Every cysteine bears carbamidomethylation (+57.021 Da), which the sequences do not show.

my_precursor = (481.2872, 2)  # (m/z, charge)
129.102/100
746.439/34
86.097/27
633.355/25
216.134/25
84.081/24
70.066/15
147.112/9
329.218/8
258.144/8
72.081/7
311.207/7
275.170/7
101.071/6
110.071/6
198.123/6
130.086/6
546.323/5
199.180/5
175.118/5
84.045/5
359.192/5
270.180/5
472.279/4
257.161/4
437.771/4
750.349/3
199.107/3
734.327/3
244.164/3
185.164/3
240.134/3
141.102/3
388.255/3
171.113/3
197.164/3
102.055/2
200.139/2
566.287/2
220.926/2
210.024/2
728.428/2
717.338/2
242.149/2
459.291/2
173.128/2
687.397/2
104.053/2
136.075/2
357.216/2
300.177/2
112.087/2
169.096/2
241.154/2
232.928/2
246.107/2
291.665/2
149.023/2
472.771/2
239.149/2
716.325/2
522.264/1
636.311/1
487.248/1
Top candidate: SKLSSALQK
ID confidence: 0.99
Close rivals: n/a
Theoretical neutral mass: 960.5604 Da
Bond coverage: 8 of 8
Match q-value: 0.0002
Marked peaks:
147.112	y1+
275.170	y2+
388.255	y3+
459.291	y4+
546.323	y5+
633.355	y6+
746.439	y7+
437.771	y8++
216.134	b2+
329.218	b3+
687.397	b7+
129.102	y1-H2O+
130.086	y1-NH3+
257.161	y2-H2O+
258.144	y2-NH3+
728.428	y7-H2O+
198.123	b2-H2O+
199.107	b2-NH3+
311.207	b3-H2O+
472.279	precursor-H2O++
472.771	precursor-NH3++
242.149	int LQ
246.107	int SSA
359.192	int LSSA
84.045	imm(Q-NH3)
84.081	imm(K-NH3)
86.097	imm(L/I)
101.071	imm(Q)

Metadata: Species in the dataset: Homo sapiens and Mus musculus. Proteins were digested with trypsin. MS used: Q Exactive.